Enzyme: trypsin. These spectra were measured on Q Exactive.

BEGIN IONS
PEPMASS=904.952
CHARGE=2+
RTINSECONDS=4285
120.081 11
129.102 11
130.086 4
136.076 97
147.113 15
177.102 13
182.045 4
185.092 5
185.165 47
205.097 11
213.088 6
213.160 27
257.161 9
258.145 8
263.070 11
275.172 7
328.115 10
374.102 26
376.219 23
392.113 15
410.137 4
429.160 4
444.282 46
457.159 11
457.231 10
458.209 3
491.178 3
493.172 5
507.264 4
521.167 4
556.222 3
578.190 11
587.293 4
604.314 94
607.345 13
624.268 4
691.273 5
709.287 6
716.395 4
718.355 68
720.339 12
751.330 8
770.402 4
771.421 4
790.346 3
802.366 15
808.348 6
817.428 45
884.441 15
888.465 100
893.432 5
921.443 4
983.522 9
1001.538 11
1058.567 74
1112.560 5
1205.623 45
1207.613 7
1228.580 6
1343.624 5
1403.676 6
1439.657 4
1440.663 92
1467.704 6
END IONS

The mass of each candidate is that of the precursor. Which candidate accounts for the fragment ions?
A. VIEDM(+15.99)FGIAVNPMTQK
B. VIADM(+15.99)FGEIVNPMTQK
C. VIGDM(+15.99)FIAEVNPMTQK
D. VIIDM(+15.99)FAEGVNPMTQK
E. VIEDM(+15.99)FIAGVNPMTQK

VIEDM(+15.99)FGIAVNPMTQK, labeled A.

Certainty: 99%
Explained peaks:
120.081  imm. F
129.102  y1-H2O
130.086  y1-NH3
147.113  y1
177.102  internal FG-CO
185.165  a2
205.097  internal FG
213.160  b2
257.161  y2-H2O
258.145  y2-NH3
263.070  internal DM(+15.99)
275.172  y2
374.102  internal EDM(+15.99)-H2O
376.219  y3
392.113  internal EDM(+15.99)
410.137  internal DM(+15.99)F
457.231  b4
458.209  internal PMTQ
507.264  y4
587.293  y5-NH3
604.314  y5
718.355  y6
751.330  b6
790.346  b7-H2O
808.348  b7
817.428  y7
888.465  y8
921.443  b8
983.522  y9-H2O
1001.538  y9
1058.567  y10
1205.623  y11
1467.704  y13